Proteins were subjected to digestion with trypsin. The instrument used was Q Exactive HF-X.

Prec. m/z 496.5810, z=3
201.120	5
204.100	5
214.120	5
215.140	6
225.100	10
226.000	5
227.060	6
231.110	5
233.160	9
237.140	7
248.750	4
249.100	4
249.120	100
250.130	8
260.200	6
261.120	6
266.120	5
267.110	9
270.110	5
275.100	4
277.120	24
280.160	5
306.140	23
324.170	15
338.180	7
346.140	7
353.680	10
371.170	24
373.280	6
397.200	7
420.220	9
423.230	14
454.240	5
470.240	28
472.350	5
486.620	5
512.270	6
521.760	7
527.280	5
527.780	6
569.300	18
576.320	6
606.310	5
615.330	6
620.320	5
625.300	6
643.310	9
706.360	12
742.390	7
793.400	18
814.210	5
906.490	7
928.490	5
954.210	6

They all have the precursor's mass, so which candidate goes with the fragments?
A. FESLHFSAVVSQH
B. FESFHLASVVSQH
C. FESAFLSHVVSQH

C

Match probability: 0.99
Identified fragments: internal SH (225.10), a2 (249.12), y2-NH3 (267.11), b2 (277.12), internal SHV (324.17), b3-H2O (346.14), y6++ (353.68), y3 (371.17), y7++ (397.20), y4 (470.24), y9++ (527.28), y9++ M+1 (527.78), y5 (569.30), y11++ (606.31), y6 (706.36), y7 (793.40), y8 (906.49)